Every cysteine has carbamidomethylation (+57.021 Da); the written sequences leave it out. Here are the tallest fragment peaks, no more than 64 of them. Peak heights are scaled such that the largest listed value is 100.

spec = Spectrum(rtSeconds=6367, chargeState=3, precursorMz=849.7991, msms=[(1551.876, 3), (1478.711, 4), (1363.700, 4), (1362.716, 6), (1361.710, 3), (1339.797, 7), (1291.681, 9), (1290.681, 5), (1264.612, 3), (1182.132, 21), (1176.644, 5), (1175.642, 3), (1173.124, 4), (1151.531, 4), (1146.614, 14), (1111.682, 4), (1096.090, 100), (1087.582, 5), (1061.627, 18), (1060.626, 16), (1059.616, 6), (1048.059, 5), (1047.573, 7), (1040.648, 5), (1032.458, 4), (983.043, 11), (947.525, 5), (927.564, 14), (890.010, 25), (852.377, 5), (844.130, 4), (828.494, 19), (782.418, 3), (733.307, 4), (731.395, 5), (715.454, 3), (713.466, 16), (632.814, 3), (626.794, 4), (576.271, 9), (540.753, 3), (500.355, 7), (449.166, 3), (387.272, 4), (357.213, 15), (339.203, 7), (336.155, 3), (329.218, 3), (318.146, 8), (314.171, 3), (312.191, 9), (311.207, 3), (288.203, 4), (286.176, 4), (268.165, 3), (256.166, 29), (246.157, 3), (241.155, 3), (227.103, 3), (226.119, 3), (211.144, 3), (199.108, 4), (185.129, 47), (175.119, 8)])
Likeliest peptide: ALATPEADARPDVEALVDNVLVLR - 0.99
Calculated mass: 2546.3704 Da | Error: +2.0 ppm | Explained intensity: 70% | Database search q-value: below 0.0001 | Source protein: non-specific serine/threonine protein kinase (MXAN_7149, Q1CWG1) | Order taken from the database: A1-L2, A9-R10, P11-D12, V13-E14, N19-V20
Explained peaks: 1096.090 -> y20++, 185.129 -> b2, 256.166 -> b3, 890.010 -> y16++, 1182.132 -> y22++, 828.494 -> y7, 713.466 -> y6, 357.213 -> b4, 927.564 -> y8, 1146.614 -> y21++, 983.043 -> y18++, 175.119 -> y1, 339.203 -> b4-H2O, 500.355 -> y4, 1047.573 -> y19++, 1339.797 -> y12, 1040.648 -> y9, 947.525 -> y17++, 1087.582 -> y20-NH3++, 288.203 -> y2, 387.272 -> y3, 286.176 -> internal LAT, 1173.124 -> y22-H2O++, 1111.682 -> y10, 199.108 -> internal TP, 844.130 -> parent-NH3+++, 227.103 -> internal PE, 1551.876 -> y14, 314.171 -> internal EAL, 329.218 -> a4, 268.165 -> internal LAT-H2O

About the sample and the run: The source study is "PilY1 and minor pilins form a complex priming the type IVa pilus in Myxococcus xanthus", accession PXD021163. This sample is of Myxococcus xanthus DK 1622 origin. Cells lysed in 2% SLS at 95 °C, reduced (TCEP), alkylated (iodoacetamide), acetone precipitated, trypsin digested, C18 desalted; nanoLC C18 120 min gradient on Q Exactive Plus, data-dependent MS/MS, label-free quantification (iBAQ). Experimental condition: strain: DK1622 derivative. Digestion: trypsin.